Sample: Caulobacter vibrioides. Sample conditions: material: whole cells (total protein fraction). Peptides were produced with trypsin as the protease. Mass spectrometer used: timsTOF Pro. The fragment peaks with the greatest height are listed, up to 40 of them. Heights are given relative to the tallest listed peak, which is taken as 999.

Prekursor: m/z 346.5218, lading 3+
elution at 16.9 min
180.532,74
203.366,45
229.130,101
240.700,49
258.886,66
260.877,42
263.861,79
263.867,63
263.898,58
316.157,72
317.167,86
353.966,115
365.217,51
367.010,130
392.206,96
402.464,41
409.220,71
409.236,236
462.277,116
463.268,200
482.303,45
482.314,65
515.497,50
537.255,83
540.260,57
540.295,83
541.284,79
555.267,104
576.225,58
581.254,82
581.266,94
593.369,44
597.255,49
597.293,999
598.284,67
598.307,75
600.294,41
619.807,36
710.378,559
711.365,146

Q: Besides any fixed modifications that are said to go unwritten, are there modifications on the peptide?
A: Negative.

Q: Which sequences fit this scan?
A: {"DIVLGMPHR": "high, 98%"}

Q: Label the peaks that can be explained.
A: y3-NH3 at 392.206, y3 at 409.236, y4 at 540.260, y5 at 597.293, y6 at 710.378

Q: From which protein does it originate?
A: 2-oxoglutarate dehydrogenase E1 component (sucA, A0A290MML2), residues 286 to 294.

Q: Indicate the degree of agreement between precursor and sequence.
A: The calculated m/z comes out at 346.5235, for an error of -5.0 ppm.

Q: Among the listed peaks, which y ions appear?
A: y3, y4, y5 and y6.